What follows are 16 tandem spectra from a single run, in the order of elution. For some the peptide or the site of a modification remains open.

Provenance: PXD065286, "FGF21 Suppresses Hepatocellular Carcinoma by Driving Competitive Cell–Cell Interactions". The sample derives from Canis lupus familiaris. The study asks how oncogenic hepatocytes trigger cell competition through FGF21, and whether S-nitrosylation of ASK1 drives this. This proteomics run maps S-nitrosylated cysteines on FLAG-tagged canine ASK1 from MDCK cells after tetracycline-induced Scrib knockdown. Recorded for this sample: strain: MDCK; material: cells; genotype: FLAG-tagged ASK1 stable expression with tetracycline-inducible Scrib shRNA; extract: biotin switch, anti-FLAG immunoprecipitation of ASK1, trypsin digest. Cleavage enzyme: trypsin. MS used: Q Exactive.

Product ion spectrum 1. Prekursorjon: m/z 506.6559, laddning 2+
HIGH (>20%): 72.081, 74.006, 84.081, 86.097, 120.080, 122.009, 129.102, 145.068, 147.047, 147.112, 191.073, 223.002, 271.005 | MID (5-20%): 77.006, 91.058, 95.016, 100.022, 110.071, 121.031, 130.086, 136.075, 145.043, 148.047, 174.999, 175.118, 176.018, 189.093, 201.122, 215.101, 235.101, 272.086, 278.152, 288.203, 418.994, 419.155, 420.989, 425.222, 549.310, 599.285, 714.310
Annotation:
ion	m/z
y1 +K	147.112
y2 +M	278.152
y3 +F	425.222
y5 +SS	599.285
y6 +D	714.310
y1-18	129.102
y1-17	130.086
a1	122.009
a2	271.005
K-17 immonium	84.081
F immonium	120.080
Interpretation: C[+45.9877]C[+45.9877]DSSFMK, 0.85
Organism: Canis lupus

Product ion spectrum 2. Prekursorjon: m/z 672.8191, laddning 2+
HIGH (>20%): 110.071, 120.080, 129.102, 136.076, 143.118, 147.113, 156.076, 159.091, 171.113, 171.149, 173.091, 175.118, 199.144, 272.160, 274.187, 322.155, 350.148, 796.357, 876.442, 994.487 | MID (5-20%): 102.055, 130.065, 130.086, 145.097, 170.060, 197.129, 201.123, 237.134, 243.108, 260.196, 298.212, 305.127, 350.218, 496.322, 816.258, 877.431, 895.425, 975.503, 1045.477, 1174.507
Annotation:
ion	m/z
y1 +K	147.113
y2 +L	260.196
y4 +HV	496.322
y9	1045.477
y10 +E	1174.507
b2 +AV	171.113
y1-18	129.102
y1-17	130.086
a2	143.118
a3	272.160
internal IHV	350.218
E immonium	102.055
H immonium	110.071
Interpretation: AVEGDC[+45.9877]DIHVLK, 0.75

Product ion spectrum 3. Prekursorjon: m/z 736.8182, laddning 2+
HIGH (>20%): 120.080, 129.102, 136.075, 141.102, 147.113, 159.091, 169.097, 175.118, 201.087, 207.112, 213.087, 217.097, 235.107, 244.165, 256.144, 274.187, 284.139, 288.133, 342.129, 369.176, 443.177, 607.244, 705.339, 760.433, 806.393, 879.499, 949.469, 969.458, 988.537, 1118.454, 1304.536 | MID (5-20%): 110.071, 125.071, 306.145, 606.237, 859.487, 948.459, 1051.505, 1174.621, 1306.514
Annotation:
ion	m/z
y1 +R	175.118
y2 +V	274.187
y7	806.393
y8 +Y	969.458
y9 +C[+45.9877]	1118.454
y10 +W	1304.536
b2 +AP	169.097
a2	141.102
Y immonium	136.075
W immonium	159.091
Interpretation: APWC[+45.9877]YTTNSEVR, 0.90

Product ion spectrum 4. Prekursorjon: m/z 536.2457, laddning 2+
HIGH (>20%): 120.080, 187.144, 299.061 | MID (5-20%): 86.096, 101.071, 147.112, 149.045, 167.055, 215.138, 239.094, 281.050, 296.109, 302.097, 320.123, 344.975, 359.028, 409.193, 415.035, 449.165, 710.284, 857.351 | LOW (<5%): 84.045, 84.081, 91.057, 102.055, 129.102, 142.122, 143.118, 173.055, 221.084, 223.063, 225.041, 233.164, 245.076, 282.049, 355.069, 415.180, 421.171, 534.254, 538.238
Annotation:
ion	m/z
y1 +K	147.112
y2 +C[+45.9877]	296.109
y3 +L	409.193
y4 +E	538.238
y6 +GD	710.284
y7 +F	857.351
b2 +TL	215.138
b5 +FGD	534.254
y1-18	129.102
a2	187.144
internal GD	173.055
internal DE	245.076
internal GDE	302.097
internal FGD	320.123
internal GDEL	415.180
internal FGDE	449.165
E-18 immonium	84.045
K-17 immonium	84.081
L/I immonium	86.096
E immonium	102.055
F immonium	120.080
Interpretation: TLFGDELC[+45.9877]K, 0.90
Organism: Bos taurus

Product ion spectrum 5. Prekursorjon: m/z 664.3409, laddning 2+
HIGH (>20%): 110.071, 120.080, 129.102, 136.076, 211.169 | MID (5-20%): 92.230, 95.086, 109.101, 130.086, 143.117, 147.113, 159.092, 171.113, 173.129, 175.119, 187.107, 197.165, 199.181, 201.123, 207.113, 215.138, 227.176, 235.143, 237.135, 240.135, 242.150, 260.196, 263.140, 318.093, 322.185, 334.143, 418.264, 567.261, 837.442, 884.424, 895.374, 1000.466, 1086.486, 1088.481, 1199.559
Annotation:
ion	m/z
y1 +K	147.113
y2 +L	260.196
y4 +TG	418.264
y5 +C[+45.9877]	567.261
y8 +FGL	884.424
y10 +SD	1086.486
y11 +L	1199.559
y1-18	129.102
y1-17	130.086
F immonium	120.080
Interpretation: KLSDFGLC[+45.9877]TGLK, 0.90

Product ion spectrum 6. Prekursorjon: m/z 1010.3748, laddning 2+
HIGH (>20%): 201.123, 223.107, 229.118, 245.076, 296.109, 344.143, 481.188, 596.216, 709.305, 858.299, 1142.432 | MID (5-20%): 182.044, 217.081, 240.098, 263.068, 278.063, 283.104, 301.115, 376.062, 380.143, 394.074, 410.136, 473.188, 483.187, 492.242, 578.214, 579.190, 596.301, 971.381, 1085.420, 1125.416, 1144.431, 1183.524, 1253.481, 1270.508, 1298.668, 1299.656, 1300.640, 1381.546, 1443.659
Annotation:
ion	m/z
y2 +C[+45.9877]K	296.109
y4 +GQ	481.188
y5 +N[+0.9840]	596.216
y6 +I	709.305
y7 +C[+45.9877]	858.299
y8 +L	971.381
y9 +N	1085.420
y10 +G	1142.432
y11 +Q	1270.508
b2 +DI	229.118
b3 +D	344.143
b4 +E	473.188
y5-17	579.190
y10-17	1125.416
y11-17	1253.481
y12-17	1381.546
b10-18	1144.431
a2	201.123
internal DE-28	217.081
internal DE	245.076
internal C[+45.9877]Q	278.063
internal N[+0.9840]GQ	301.115
internal DEC[+45.9877]-18	376.062
internal DEC[+45.9877]	394.074
Interpretation: DIDEC[+45.9877]QQGNLC[+45.9877]IN[+0.9840]GQC[+45.9877]K, 0.90

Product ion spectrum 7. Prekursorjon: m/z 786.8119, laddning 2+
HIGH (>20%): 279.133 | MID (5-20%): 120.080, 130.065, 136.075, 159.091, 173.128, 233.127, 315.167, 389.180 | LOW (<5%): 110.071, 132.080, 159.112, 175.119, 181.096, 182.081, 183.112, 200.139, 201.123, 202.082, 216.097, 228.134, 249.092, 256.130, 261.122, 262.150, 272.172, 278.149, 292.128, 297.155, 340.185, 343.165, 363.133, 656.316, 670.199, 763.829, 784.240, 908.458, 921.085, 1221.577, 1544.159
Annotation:
ion	m/z
y1 +Y	182.081
y2 +P	279.133
b2 +NT	216.097
b3 +M[+15.9949]	363.133
b6 +C[+45.9877]TG	670.199
b7 +N	784.240
y2-18	261.122
internal TM[+15.9949]	249.092
F immonium	120.080
Y immonium	136.075
Interpretation: NTM[+15.9949]C[+45.9877]TGNYTFVPY, 0.85
Organism: Canis lupus

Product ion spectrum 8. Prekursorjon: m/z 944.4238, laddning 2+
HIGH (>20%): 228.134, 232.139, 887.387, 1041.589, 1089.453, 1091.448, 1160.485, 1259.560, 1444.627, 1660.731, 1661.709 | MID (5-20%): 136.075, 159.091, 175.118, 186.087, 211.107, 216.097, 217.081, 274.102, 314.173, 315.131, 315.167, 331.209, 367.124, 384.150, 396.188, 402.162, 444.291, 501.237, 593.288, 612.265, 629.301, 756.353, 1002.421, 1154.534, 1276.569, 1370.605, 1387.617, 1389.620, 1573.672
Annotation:
ion	m/z
y1 +R	175.118
y2 +G	232.139
y3 +V	331.209
y4 +L	444.291
y5 +C[+45.9877]	593.288
y6 +Y	756.353
y7 +M	887.387
y8 +D	1002.421
y9 +S	1089.453
y10 +A	1160.485
y11 +V	1259.560
y12 +Q	1387.617
y13 +G	1444.627
y14 +E	1573.672
y15 +S	1660.731
b2 +VQ	228.134
b3 +S	315.167
b5 +EG	501.237
y12-17	1370.605
b2-17	211.107
b6-17	612.265
internal GQ	186.087
internal QS	216.097
internal SE	217.081
internal SEG	274.102
internal EGQ	315.131
internal QSEG	402.162
Y immonium	136.075
Interpretation: VQSEGQVASDMYC[+45.9877]LVGR, 0.90
Organism: Canis lupus

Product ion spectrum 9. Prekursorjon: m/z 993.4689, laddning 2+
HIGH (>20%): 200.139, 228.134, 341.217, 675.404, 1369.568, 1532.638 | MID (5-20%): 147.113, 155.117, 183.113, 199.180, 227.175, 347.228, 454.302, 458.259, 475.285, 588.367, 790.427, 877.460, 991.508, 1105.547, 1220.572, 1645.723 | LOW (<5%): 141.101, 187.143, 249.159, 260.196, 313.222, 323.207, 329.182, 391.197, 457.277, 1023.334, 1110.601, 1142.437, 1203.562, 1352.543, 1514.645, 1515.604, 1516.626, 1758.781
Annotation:
ion	m/z
y1 +K	147.113
y2 +L	260.196
y3 +S	347.228
y4 +Q	475.285
y5 +L	588.367
y6 +S	675.404
y7 +D	790.427
y8 +S	877.460
y9 +N	991.508
y10 +N	1105.547
y11 +D	1220.572
y12 +C[+45.9877]	1369.568
y13 +Y	1532.638
y14 +L	1645.723
b2 +NI	228.134
b3 +I	341.217
b4 +L	454.302
y4-18	457.277
y4-17	458.259
y12-17	1352.543
y13-17	1515.604
b3-18	323.207
a2	200.139
a3	313.222
internal II-28	199.180
internal II	227.175
internal SLQ	329.182
Interpretation: NIILYC[+45.9877]DNNSDSLQSLK, 0.90
Organism: Canis lupus

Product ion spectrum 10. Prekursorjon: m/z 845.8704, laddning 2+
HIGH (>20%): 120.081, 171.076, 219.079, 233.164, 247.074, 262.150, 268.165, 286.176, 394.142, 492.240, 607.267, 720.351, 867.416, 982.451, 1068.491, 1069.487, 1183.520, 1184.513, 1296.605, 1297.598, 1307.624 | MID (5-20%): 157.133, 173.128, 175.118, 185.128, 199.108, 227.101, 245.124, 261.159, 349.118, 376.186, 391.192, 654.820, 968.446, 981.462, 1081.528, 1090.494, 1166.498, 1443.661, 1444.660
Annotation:
ion	m/z
y1 +R	175.118
y2 +S	262.150
y3 +E	391.192
y4 +T	492.240
y5 +D	607.267
y6 +L	720.351
y7 +F	867.416
y8 +N	981.462
y9 +S	1068.491
y10 +D	1183.520
y11 +L	1296.605
y12 +F	1443.661
b2 +DM	247.074
b3 +F	394.142
y2-17	245.124
y10-17	1166.498
a2	219.079
internal FL-28	233.164
internal FL	261.159
internal FLD	376.186
F immonium	120.081
y9 iso1	1069.487
y10 iso1	1184.513
y11 iso1	1297.598
y12 iso1	1444.660
Interpretation: DMFLDSNFLDTESR as its M+1 isotope, 0.75; DMFLDSN[Deamidated]FLDTESR, 0.10
The extra dalton could be deamidation or an isotope peak.
Organism: Canis lupus

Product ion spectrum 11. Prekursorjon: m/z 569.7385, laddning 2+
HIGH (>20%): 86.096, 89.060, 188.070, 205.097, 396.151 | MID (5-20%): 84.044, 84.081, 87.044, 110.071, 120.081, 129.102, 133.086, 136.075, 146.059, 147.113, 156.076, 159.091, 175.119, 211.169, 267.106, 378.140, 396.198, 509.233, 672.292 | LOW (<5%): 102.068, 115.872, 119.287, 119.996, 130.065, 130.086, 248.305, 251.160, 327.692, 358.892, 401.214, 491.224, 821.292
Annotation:
ion	m/z
y1 +W	205.097
b3 +EEH	396.151
b4 +L	509.233
b5 +Y	672.292
b6 +C[+45.9877]	821.292
b3-18	378.140
b4-18	491.224
internal EH	267.106
E-18 immonium	84.044
L/I immonium	86.096
H immonium	110.071
Y immonium	136.075
W immonium	159.091
Interpretation: EEHLYC[+45.9877]IW, 0.90

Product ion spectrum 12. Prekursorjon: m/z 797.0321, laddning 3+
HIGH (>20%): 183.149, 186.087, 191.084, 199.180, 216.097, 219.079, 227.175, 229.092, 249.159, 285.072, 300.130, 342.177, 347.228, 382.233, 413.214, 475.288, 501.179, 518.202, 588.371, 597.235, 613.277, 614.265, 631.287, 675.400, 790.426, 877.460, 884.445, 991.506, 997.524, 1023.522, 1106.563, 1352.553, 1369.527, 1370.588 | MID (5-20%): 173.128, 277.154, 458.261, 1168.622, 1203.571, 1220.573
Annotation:
ion	m/z
y3 +SLK	347.228
y4 +Q	475.288
y5 +L	588.371
y6 +S	675.400
y7 +D	790.426
y8 +S	877.460
y9 +N	991.506
y11 +DN	1220.573
b2 +SM	219.079
b5 +ANN	518.202
b6 +I	631.287
y4-17	458.261
y12-17	1352.553
b5-17	501.179
b6-18	613.277
b6-17	614.265
a2	191.084
internal AN	186.087
internal II-28	199.180
internal QS	216.097
internal II	227.175
internal NN	229.092
internal LY-28	249.159
internal LY	277.154
internal ANN	300.130
internal NNI	342.177
internal ANNI	413.214
Interpretation: SMANNIILYC[+45.9877]DNNSDSLQSLK, 0.90
Organism: Canis lupus

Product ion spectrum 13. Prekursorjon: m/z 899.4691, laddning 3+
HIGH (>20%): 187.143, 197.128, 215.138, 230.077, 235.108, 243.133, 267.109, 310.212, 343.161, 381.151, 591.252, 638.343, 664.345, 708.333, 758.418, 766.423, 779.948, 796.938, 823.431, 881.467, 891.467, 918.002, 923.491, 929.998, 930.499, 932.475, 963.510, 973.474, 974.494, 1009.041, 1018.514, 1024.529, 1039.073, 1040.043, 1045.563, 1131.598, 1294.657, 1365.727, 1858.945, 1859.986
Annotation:
ion	m/z
y5	638.343
y8 +GDL	923.491
y9 +T	1024.529
y12 +LDL	1365.727
y16^2+	881.467
y17 +P	1858.945
y17^2+	929.998
b2 +LT	215.138
b9	932.475
b2-18	197.128
b3-18	310.212
a2	187.143
y17^2+ iso1	930.499
Interpretation: LTLVC[+45.9877]STAPGPLELDLTGDLESFKK as its M+3 isotope, 0.90

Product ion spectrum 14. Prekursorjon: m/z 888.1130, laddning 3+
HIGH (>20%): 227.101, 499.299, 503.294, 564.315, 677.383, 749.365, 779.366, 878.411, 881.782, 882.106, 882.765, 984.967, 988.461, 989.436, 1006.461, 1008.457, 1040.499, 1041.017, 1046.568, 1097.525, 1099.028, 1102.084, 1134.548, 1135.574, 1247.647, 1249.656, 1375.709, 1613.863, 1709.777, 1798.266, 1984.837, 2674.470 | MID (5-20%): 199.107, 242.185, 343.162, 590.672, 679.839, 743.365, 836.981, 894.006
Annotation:
ion	m/z
y4	503.294
y6 +MD	749.365
y7 +E	878.411
y8 +Q	1006.461
y9 +K	1134.548
y10 +L	1247.647
y11 +Q	1375.709
y17^2+	1040.499
y18^2+ +N	1097.525
b2 +EP	227.101
y8-18	988.461
y8-17	989.436
y11-17^2+	679.839
y12-18^2+	743.365
b5-18	564.315
a2	199.107
prec-18^3+	881.782
prec-17^3+	882.106
internal LK	242.185
Interpretation: EPLKNLNSC[+45.9877]LQQLKQEMDSLQR as its M+1 isotope, 0.90
Organism: Canis lupus

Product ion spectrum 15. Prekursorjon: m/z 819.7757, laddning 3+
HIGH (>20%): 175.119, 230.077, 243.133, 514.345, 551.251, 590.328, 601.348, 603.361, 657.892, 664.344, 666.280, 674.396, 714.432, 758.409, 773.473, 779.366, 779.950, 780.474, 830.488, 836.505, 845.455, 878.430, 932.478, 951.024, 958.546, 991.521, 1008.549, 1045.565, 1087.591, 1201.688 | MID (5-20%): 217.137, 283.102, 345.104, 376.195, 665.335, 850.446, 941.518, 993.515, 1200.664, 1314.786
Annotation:
ion	m/z
y1 +R	175.119
y5	603.361
y6 +A	674.396
y7 +V	773.473
y8 +G	830.488
y9 +Q	958.546
y10 +E	1087.591
y11 +L	1200.664
y9-17	941.518
Interpretation: VNTSSALANVDLALEQGVAPALFR as its M+1 isotope, 0.85
Mods: none
Bond coverage: 8 of 23
Organism: Canis lupus

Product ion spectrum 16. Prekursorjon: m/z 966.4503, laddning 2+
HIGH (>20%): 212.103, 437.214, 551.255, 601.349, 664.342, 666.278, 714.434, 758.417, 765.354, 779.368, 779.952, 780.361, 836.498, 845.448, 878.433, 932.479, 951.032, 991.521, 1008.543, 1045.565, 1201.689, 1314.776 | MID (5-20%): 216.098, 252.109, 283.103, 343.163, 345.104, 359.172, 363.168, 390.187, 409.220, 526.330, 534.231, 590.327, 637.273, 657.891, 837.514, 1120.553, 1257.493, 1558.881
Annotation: none made
Interpretation: unidentified